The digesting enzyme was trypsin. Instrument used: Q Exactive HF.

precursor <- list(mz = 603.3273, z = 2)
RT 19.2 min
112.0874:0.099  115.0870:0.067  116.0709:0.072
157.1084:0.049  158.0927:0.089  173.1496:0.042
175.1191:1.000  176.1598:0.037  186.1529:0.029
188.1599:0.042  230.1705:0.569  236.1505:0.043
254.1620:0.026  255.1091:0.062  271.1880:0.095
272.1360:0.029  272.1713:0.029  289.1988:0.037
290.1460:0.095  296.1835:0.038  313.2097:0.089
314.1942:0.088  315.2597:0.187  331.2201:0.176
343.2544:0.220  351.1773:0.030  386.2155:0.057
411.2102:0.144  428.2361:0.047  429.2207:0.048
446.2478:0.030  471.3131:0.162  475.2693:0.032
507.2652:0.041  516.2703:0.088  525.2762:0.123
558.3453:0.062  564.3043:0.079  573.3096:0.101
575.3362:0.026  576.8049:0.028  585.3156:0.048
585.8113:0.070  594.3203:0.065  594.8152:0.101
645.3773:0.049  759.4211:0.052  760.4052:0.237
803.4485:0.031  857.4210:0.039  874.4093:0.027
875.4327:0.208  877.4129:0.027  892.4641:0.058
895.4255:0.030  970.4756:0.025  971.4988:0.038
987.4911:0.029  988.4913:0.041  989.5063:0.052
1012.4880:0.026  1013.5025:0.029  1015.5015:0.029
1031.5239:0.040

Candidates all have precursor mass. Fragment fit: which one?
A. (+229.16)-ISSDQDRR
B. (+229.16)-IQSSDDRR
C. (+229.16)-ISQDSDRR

The answer is B, (+229.16)-IQSSDDRR. The counts of b and y ions that match are 8 for A, 11 for B and 9 for C.

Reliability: 99%
Interpreted peaks:
| m/z | ion |
|---|---|
| 112.0874 | imm(R-NH3) |
| 157.1084 | y1-H2O |
| 158.0927 | y1-NH3 |
| 175.1191 | y1 |
| 230.1705 | cleaved tag |
| 272.1360 | y4-H2O²⁺ |
| 313.2097 | y2-H2O |
| 314.1942 | y2-NH3 |
| 315.2597 | a1 |
| 331.2201 | y2 |
| 343.2544 | b1 |
| 428.2361 | y3-H2O |
| 429.2207 | y3-NH3 |
| 446.2478 | y3 |
| 471.3131 | b2 |
| 507.2652 | b7-H2O²⁺ |
| 516.2703 | b7²⁺ |
| 558.3453 | b3 |
| 594.3203 | precursor-H2O²⁺ |
| 594.8152 | precursor-NH3²⁺ |
| 645.3773 | b4 |
| 760.4052 | b5 |
| 857.4210 | b6-H2O |
| 875.4327 | b6 |
| 1031.5239 | b7 |